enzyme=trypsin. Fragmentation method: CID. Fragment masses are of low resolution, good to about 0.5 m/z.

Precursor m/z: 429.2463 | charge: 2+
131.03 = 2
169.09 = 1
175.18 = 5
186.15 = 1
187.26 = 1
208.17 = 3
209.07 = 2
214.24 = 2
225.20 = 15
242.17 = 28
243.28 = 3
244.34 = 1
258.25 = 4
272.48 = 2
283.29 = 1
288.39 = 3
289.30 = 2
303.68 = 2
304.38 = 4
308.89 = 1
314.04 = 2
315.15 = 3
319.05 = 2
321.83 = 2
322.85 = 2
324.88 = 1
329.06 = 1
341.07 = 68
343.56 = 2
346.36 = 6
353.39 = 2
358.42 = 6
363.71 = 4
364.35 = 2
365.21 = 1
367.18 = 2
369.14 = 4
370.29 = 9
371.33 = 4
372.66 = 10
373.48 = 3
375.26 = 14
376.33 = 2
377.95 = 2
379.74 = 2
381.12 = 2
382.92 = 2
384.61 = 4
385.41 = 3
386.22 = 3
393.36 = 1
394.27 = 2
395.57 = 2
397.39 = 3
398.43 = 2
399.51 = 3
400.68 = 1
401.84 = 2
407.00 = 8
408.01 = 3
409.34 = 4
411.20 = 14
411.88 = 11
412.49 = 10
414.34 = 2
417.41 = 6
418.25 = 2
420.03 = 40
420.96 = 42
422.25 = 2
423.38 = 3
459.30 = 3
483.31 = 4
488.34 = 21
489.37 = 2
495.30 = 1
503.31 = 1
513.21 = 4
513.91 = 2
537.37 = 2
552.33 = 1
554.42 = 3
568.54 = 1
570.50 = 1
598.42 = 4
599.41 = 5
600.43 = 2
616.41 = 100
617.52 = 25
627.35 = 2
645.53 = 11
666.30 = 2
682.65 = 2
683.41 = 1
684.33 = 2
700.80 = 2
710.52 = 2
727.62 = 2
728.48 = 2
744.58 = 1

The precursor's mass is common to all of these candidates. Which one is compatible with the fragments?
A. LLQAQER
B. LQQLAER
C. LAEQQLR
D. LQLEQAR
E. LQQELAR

Result: B, LQQLAER.

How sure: high, 99%
Fragment assignments: y1 (175.18) | b2-NH3 (225.20) | b2 (242.17) | b3 (370.29) | y6++ (372.66) | y3 (375.26) | y3 isotope (376.33) | precursor-H2O++ (420.03) | b4 (483.31) | y4 (488.34) | y4 isotope (489.37) | b5 (554.42) | y5-H2O (598.42) | y5-NH3 (599.41) | y5-NH3 isotope (600.43) | y5 (616.41) | y5 isotope (617.52)